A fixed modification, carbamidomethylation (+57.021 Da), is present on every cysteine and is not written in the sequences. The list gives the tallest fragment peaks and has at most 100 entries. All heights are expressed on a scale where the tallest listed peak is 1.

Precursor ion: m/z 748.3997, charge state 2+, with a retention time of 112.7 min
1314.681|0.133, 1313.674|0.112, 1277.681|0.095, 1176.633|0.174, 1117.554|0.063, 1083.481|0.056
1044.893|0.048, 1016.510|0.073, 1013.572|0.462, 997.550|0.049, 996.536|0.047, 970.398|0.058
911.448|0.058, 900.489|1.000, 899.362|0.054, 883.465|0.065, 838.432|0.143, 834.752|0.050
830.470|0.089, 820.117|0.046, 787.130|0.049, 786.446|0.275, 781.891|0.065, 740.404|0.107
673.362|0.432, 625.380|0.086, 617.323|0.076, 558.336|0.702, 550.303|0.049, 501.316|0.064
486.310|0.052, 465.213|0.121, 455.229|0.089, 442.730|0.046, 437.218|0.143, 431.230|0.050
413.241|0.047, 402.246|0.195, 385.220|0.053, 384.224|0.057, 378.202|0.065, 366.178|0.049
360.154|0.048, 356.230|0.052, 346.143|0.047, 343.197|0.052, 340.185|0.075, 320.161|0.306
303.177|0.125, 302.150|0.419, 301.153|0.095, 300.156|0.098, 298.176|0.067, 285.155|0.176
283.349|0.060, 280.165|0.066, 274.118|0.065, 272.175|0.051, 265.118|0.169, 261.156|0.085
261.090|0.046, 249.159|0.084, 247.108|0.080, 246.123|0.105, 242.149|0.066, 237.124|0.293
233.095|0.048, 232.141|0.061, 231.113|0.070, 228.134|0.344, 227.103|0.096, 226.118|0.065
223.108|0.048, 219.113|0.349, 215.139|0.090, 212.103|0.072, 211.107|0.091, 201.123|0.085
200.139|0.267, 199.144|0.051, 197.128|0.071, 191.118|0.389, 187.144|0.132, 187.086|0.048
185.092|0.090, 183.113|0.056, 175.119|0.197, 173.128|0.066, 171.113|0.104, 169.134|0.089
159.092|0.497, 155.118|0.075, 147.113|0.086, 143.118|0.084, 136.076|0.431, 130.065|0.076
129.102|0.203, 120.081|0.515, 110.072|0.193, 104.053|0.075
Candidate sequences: {"AFTYINLDGVVAGR": 0.99}
Monoisotopic mass: 1494.7831 Da | Precursor error: +1.2 ppm | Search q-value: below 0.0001 | Measured neutral mass: 1494.785 Da
Peak assignments: 175.12 = y1 | 232.14 = y2 | 303.18 = y3 | 402.25 = y4 | 501.32 = y5 | 558.34 = y6 | 673.36 = y7 | 786.45 = y8 | 900.49 = y9 | 1013.57 = y10 | 1176.63 = y11 | 1277.68 = y12 | 219.11 = b2 | 320.16 = b3 | 385.22 = y4-NH3 | 883.47 = y9-NH3 | 302.15 = b3-H2O | 465.21 = b4-H2O | 191.12 = a2 | 143.12 = int. VA-CO | 171.11 = int. VA | 199.14 = int. VV | 200.14 = int. IN-CO | 228.13 = int. IN | 237.12 = int. TY-CO | 247.11 = int. TY-H2O | 265.12 = int. TY | 378.20 = int. TYI | 120.08 = imm(F) | 136.08 = imm(Y)

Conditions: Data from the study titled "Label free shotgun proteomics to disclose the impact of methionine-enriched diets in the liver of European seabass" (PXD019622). Source organism: Dicentrarchus labrax. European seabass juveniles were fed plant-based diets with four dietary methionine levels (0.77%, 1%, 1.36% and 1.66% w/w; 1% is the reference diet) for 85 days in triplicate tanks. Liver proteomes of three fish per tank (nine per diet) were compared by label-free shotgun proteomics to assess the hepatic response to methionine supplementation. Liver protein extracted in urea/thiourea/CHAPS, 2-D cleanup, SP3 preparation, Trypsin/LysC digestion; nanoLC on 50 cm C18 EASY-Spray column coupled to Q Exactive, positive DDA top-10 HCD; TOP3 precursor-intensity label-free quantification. The sample: material: liver; time: 85 days of feeding. The protease here was trypsin. Instrument = Q Exactive.